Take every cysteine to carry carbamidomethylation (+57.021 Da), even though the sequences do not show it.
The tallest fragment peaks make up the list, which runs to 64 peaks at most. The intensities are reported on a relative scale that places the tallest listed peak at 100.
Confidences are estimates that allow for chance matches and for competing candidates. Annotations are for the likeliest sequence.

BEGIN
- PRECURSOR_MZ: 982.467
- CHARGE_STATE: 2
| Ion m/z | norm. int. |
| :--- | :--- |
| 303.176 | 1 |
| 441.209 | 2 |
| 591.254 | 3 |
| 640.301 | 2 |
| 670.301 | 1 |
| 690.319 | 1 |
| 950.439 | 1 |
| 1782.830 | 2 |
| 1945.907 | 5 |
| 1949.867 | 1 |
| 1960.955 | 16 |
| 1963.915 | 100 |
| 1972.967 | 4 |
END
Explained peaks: parent = 1963.915, y(5) = 591.254, b(19) = 1782.830, b(8) = 640.301, b(5) = 441.209, y(6) = 690.319
Best hit: PSGQAGAAASESLFVSNHAY
Estimated probability: 90%
Alternative assignments: none in contention
PTMs: none
Share of listed intensity explained: 78%
Bond coverage: 5 of 19
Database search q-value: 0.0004
Protein match: Fructose-bisphosphate aldolase A (ALDOA, P04075)
Cleavage: one end was not made by the enzyme
Residues whose order the peaks leave open: P1-A5, G6-A8, A9-F14, S16-A19

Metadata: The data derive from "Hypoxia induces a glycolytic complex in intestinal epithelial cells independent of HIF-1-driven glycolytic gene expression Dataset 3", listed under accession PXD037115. The sample was prepared from Homo sapiens. Conditions of this sample: strain: Caco-2; material: cells. Protease for the digest: trypsin. The experiment used Q Exactive as its mass spectrometer. Fragment peaks have been charge-reduced to 1+ wherever their charge could be determined.